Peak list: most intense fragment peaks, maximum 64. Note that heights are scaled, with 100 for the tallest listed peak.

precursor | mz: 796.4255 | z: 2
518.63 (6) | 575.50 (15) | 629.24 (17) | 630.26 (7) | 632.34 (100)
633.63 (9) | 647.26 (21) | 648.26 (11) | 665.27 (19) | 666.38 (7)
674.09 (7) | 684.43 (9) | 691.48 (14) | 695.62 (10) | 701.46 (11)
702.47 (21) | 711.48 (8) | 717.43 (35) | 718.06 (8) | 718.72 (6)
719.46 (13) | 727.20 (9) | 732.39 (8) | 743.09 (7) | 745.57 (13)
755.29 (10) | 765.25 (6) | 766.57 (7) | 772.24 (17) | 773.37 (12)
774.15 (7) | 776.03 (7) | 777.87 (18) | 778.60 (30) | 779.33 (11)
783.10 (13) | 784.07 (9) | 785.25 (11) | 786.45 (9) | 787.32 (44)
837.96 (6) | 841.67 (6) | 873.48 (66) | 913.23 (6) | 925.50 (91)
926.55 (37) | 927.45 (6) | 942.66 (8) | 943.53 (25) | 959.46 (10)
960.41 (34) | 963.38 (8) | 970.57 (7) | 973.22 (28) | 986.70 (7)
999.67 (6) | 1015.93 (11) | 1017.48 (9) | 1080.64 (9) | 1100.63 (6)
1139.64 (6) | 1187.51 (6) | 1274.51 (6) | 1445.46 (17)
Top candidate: LGFSSNIAGIGGSNAVK
Certainty: 0.99
Monoisotopic mass: 1590.8366 Da
Error: -0.1 ppm
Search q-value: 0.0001
Explained peaks:
518.63 (6) <unassigned> | 575.50 (15) <y6> | 629.24 (17) <unassigned> | 630.26 (7) <unassigned> | 632.34 (100) <y7>
633.63 (9) <unassigned> | 647.26 (21) <unassigned> | 648.26 (11) <unassigned> | 665.27 (19) <unassigned> | 666.38 (7) <unassigned>
674.09 (7) <unassigned> | 684.43 (9) <unassigned> | 691.48 (14) <a7> | 695.62 (10) <unassigned> | 701.46 (11) <b7-H2O>
702.47 (21) <b7-NH3 or y15-H2O^2> | 711.48 (8) <y15^2> | 717.43 (35) <unassigned> | 718.06 (8) <unassigned> | 718.72 (6) <unassigned>
719.46 (13) <b7> | 727.20 (9) <unassigned> | 732.39 (8) <unassigned> | 743.09 (7) <unassigned> | 745.57 (13) <y8>
755.29 (10) <unassigned> | 765.25 (6) <unassigned> | 766.57 (7) <unassigned> | 772.24 (17) <unassigned> | 773.37 (12) <unassigned>
774.15 (7) <unassigned> | 776.03 (7) <unassigned> | 777.87 (18) <unassigned> | 778.60 (30) <unassigned> | 779.33 (11) <unassigned>
783.10 (13) <unassigned> | 784.07 (9) <unassigned> | 785.25 (11) <unassigned> | 786.45 (9) <unassigned> | 787.32 (44) <p-H2O^2>
837.96 (6) <unassigned> | 841.67 (6) <unassigned> | 873.48 (66) <y10> | 913.23 (6) <unassigned> | 925.50 (91) <unassigned>
926.55 (37) <unassigned> | 927.45 (6) <unassigned> | 942.66 (8) <unassigned> | 943.53 (25) <b10-NH3> | 959.46 (10) <unassigned>
960.41 (34) <b10> | 963.38 (8) <unassigned> | 970.57 (7) <unassigned> | 973.22 (28) <unassigned> | 986.70 (7) <y11>
999.67 (6) <b11-H2O> | 1015.93 (11) <unassigned> | 1017.48 (9) <b11> | 1080.64 (9) <unassigned> | 1100.63 (6) <y12>
1139.64 (6) <unassigned> | 1187.51 (6) <y13> | 1274.51 (6) <y14> | 1445.46 (17) <unassigned>

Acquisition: Species listed for the study: Bathymodiolus thermophilus and Bathymodiolus azoricus. The sample: material: gill tissue. Proteins were digested with trypsin. Low-resolution MS/MS; allow 0.5 m/z on fragment masses.